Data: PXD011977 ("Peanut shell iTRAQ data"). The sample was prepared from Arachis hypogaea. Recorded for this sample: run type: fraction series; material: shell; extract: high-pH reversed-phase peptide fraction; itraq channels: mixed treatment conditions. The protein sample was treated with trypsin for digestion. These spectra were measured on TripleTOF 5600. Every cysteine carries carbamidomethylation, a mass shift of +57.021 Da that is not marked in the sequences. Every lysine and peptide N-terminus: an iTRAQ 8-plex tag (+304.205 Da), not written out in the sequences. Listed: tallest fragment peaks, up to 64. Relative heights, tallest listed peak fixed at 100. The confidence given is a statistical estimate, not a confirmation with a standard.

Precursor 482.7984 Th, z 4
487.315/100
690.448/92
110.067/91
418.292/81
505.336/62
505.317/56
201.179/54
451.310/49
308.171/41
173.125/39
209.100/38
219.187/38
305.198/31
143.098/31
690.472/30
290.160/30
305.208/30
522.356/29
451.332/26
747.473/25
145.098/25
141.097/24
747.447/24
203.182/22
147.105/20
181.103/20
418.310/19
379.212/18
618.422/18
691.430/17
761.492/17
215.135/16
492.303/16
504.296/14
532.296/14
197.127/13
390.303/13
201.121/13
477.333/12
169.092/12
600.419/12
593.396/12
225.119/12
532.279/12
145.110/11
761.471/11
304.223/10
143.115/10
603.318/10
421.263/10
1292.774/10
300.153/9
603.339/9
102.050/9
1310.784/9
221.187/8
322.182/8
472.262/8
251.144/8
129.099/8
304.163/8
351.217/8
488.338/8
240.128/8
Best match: LSIEIGIHAPAAK, probability 99%
Molecular formula: C74[13C]14H150N22[15N]2O23 | Monoisotopic mass: 1927.1716 Da | Explained intensity: 39% | Cleavages seen: 9 of 12 | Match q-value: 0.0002 | Precursor neutral mass: 1927.164 Da | Residues the ladder does not order: I5-H8
Annotation: 308.171 GIH internal | 379.212 GIHA internal | 390.303 a1 | 418.292 b1 | 451.310 y1 | 477.333 a2 | 487.315 b2-H2O | 504.296 y12^3 | 505.336 b2 | 522.356 y2 | 593.396 y3 | 618.422 b3 | 690.448 y4 | 747.447 b4 | 761.492 y5 | 1292.774 y10-H2O | 1310.784 y10